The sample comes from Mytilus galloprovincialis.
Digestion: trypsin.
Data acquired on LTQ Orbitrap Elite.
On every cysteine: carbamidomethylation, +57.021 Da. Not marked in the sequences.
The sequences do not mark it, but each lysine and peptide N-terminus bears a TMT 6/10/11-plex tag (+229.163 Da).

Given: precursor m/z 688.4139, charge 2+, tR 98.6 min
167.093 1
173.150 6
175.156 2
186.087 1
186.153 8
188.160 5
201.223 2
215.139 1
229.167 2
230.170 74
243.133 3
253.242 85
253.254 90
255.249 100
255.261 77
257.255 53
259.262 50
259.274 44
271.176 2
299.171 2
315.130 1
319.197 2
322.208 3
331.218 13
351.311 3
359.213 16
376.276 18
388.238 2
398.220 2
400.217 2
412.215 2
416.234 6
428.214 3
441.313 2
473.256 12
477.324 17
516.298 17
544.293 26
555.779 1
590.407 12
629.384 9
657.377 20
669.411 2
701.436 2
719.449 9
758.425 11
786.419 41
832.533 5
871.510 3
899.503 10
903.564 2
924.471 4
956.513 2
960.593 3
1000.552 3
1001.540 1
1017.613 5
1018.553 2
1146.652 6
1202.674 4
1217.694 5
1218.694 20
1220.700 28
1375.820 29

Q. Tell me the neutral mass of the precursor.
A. The expression (m/z − 1.00728) × 2 evaluates to 1374.813 Da.

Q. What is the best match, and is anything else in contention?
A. EGGALELTK
Confidence in the match: confident, 99%
Competing matches: nothing close

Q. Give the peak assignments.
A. 186.087 internal GGA, 230.170 intact tag, 299.171 internal GGAL, 331.218 a1, 359.213 b1, 376.276 y1, 388.238 a2, 398.220 b2-H2O, 416.234 b2, 473.256 b3, 477.324 y2, 516.298 a4, 544.293 b4, 590.407 y3, 629.384 a5, 657.377 b5, 701.436 y4-H2O, 719.449 y4, 758.425 a6, 786.419 b6, 832.533 y5, 871.510 a7, 899.503 b7, 903.564 y6, 960.593 y7, 1000.552 b8, 1017.613 y8, 1375.820 p

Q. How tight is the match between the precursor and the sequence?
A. Error +0.6 ppm vs. calculated m/z 688.4135.